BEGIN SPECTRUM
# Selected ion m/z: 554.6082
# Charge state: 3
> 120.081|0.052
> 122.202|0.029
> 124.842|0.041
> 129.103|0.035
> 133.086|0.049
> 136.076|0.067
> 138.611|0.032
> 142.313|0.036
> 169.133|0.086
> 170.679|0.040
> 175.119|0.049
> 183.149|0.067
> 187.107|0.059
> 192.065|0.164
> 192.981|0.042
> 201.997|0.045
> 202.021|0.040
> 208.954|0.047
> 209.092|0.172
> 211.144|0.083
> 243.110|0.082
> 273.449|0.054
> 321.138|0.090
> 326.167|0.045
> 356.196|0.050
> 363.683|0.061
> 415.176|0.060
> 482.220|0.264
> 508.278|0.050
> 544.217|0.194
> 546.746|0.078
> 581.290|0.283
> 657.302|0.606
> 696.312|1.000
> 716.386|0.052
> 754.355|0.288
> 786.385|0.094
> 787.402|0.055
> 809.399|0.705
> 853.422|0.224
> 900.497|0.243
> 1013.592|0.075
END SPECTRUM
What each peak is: imm. F = 120.081, imm. Y = 136.076, y1+ = 175.119, internal LP-CO = 183.149, internal LP = 211.144, b3+ = 415.176, y3+ = 482.220, b4+ = 544.217, y4+ = 581.290, b5+ = 657.302, y5+ = 696.312, b6+ = 754.355, y6+ = 809.399, b7+ = 853.422
Top candidate: YNHELPVLDVC[Carbamidomethyl]FR
ID confidence: high
Could also be: none in contention
Modifications: carbamidomethylation on C11; Precursor error: -0.2 ppm; Share of listed intensity explained: 67%; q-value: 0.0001; Precursor neutral mass: 1660.803 Da; Order not shown by the fragments: Y1-H3, C11-F12

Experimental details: Species listed for the study: Spodoptera frugiperda and Trichoplusia ni. The sample: strain: High Five; material: cells; extract: tryptic peptides, high pH reversed-phase prefractionated; method: MaxQuant Andromeda peak list, HCD FTMS. Cleavage enzyme: trypsin. Fragments with a clear isotope pattern were recalculated as singly charged ions.